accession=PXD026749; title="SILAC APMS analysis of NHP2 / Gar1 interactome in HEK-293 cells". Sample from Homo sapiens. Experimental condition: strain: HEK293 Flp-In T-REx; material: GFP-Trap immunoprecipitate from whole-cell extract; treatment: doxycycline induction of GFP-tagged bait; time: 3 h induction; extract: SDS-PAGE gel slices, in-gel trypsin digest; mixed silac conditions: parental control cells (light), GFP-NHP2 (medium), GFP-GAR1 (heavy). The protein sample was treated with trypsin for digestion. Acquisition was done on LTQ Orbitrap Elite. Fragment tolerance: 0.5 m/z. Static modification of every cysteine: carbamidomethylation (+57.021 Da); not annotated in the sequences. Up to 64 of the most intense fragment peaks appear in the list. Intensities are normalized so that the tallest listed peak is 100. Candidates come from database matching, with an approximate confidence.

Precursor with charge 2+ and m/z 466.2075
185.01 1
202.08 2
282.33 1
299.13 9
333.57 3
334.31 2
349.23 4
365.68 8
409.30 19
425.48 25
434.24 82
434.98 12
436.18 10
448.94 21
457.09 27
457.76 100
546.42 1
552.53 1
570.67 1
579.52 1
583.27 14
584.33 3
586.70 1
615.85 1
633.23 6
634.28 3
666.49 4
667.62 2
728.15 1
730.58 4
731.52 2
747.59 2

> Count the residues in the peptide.
It has 7 residues.

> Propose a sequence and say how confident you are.
NSM[+15.9949]FHNR[+10.0083] - near certain

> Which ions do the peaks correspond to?
mz,ion
299.13,y2
349.23,b3
365.68,y5(2+)
409.30,y6(2+)
436.18,y3
457.09,precursor-H2O(2+)
583.27,y4
584.33,y4 M+1
633.23,b5
634.28,b5 M+1

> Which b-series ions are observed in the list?
b3 and b5.